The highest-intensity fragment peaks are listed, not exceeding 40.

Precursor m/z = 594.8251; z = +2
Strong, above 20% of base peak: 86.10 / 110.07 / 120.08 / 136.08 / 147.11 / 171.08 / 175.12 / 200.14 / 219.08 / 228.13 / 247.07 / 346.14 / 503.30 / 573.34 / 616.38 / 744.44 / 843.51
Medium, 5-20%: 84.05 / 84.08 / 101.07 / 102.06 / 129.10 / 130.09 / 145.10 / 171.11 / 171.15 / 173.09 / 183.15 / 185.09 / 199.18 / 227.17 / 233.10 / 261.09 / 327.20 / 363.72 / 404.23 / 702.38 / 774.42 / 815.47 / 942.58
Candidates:
- DMVVQLVQTR 99%
Precursor mass error: +2.0 ppm | Share of listed intensity explained: 61% | Backbone bonds with an ion: 7 of 9 | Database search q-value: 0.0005 | Taxon: Caenorhabditis elegans | Measured neutral mass: 1187.636 Da | Order not shown by the fragments: D1-M2, Q8-T9
Assigned peaks: 175.12 is y1, 404.23 is y3, 503.30 is y4, 616.38 is y5, 744.44 is y6, 843.51 is y7, 942.58 is y8, 247.07 is b2, 346.14 is b3, 363.72 is y6-H2O++, 219.08 is a2, 200.14 is int VQ-CO, 228.13 is int VQ, 327.20 is int VVQ, 84.05 is imm. Q-NH3, 86.10 is imm. L/I, 101.07 is imm. Q

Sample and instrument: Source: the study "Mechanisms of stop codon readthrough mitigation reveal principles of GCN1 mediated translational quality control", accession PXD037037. Species in the dataset: Caenorhabditis elegans and Homo sapiens. Proteolysis was carried out with trypsin. Precursors were fragmented using HCD; instrument: Q Exactive HF.